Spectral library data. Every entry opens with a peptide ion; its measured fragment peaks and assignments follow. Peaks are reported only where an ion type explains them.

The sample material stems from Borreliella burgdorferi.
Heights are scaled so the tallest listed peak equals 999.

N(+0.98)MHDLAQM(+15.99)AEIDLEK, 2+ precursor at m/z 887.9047
* m/z:101.071 intensity:201 id:immonium Q
* m/z:110.071 intensity:839 id:immonium H
* m/z:129.102 intensity:918 id:y1-H2O
* m/z:130.086 intensity:341 id:y1-NH3
* m/z:147.113 intensity:608 id:y1
* m/z:201.087 intensity:207 id:internal-AE
* m/z:201.123 intensity:299 id:internal-DL-CO
* m/z:229.118 intensity:263 id:internal-DL
* m/z:253.093 intensity:567 id:internal-HD
* m/z:258.145 intensity:478 id:y2-H2O
* m/z:276.155 intensity:376 id:y2
* m/z:356.139 intensity:205 id:a3
* m/z:384.134 intensity:429 id:b3
* m/z:389.240 intensity:409 id:y3
* m/z:499.161 intensity:999 id:b4
* m/z:504.267 intensity:506 id:y4
* m/z:584.249 intensity:203 id:a5
* m/z:612.245 intensity:548 id:b5
* m/z:617.350 intensity:346 id:y5
* m/z:683.282 intensity:503 id:b6
* m/z:746.392 intensity:194 id:y6
* m/z:764.871 intensity:329 id:y13^2+
* m/z:765.372 intensity:372 id:y13^2+ 13C
* m/z:811.343 intensity:319 id:b7
* m/z:817.431 intensity:287 id:y7
* m/z:830.389 intensity:238 id:y14^2+
* m/z:855.906 intensity:310 id:parent-CH4SO^2+
* m/z:900.465 intensity:291 id:y8-CH4SO
* m/z:964.462 intensity:217 id:y8
* m/z:1028.526 intensity:205 id:y9-CH4SO
* m/z:1029.414 intensity:230 id:b9
* m/z:1092.527 intensity:232 id:y9
* m/z:1094.458 intensity:211 id:b10-CH4SO
* m/z:1099.564 intensity:530 id:y10-CH4SO
* m/z:1158.456 intensity:403 id:b10
* m/z:1163.562 intensity:476 id:y10
* m/z:1212.645 intensity:350 id:y11-CH4SO
* m/z:1276.644 intensity:257 id:y11
* m/z:1322.572 intensity:257 id:b12-CH4SO
* m/z:1327.672 intensity:634 id:y12-CH4SO
* m/z:1386.566 intensity:217 id:b12
* m/z:1391.674 intensity:442 id:y12
Confidence: secure

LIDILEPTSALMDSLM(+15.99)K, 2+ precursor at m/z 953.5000
* m/z:129.102 intensity:135 id:y1-H2O
* m/z:147.113 intensity:41 id:y1
* m/z:173.129 intensity:52 id:internal-SL-CO
* m/z:199.181 intensity:261 id:a2
* m/z:201.124 intensity:136 id:internal-SL
* m/z:227.176 intensity:233 id:b2
* m/z:229.119 intensity:131 id:internal-ID
* m/z:243.134 intensity:110 id:internal-LE
* m/z:294.147 intensity:56 id:y2
* m/z:342.203 intensity:999 id:b3
* m/z:356.219 intensity:108 id:internal-ILE
* m/z:357.177 intensity:56 id:internal-PTSA
* m/z:407.234 intensity:37 id:y3
* m/z:427.292 intensity:176 id:a4
* m/z:430.266 intensity:50 id:y4-CH4SO
* m/z:455.287 intensity:259 id:b4
* m/z:470.266 intensity:64 id:internal-PTSAL
* m/z:471.247 intensity:157 id:internal-DILE
* m/z:494.266 intensity:114 id:y4
* m/z:540.377 intensity:43 id:a5
* m/z:545.296 intensity:48 id:y5-CH4SO
* m/z:568.371 intensity:37 id:b5
* m/z:609.293 intensity:66 id:y5
* m/z:676.334 intensity:41 id:y6-CH4SO
* m/z:740.333 intensity:82 id:y6
* m/z:789.418 intensity:43 id:y7-CH4SO
* m/z:853.415 intensity:92 id:y7
* m/z:888.452 intensity:42 id:y16-NH3^2+
* m/z:947.487 intensity:74 id:y9-CH4SO
* m/z:1011.488 intensity:70 id:y9
* m/z:1112.538 intensity:54 id:y10
* m/z:1145.588 intensity:625 id:y11-CH4SO
* m/z:1191.578 intensity:93 id:y11-H2O
* m/z:1209.586 intensity:767 id:y11
* m/z:1274.630 intensity:182 id:y12-CH4SO
* m/z:1320.618 intensity:72 id:y12-H2O
* m/z:1338.629 intensity:221 id:y12
* m/z:1387.719 intensity:120 id:y13-CH4SO
* m/z:1451.709 intensity:171 id:y13
* m/z:1615.837 intensity:55 id:y15-CH4SO
Confidence: secure